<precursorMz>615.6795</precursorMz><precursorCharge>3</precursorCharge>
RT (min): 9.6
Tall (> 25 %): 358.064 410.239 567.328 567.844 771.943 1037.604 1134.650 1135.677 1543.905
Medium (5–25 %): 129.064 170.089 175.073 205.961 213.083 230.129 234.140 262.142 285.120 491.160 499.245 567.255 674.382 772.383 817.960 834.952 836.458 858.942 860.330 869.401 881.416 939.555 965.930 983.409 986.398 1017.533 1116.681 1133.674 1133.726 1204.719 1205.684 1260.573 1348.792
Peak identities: y15 2+ (771.943) | y10 2+ (567.328) | PVAAA internal (410.239) | b3-H2O (285.120) | b5 (499.245) | y8 (939.555) | y10 (1133.674) | b2 (175.073) | y11 (1204.719)
Likeliest peptide: SSQPVAAAPPPKPLQTQK
Probability correct: 90%
PTMs: none; Formula: C82H137N23O25; Error: +0.6 ppm; Matched intensity: 26%; Measured neutral mass: 1844.017 Da; Order not shown by the fragments: P4-V5, P11-K18

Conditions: Sample conditions: organism: Schwanniomyces etchellsii; strain: CECT 11406; material: yeast cells. Proteins were subjected to digestion with trypsin. The data come from TripleTOF 6600+.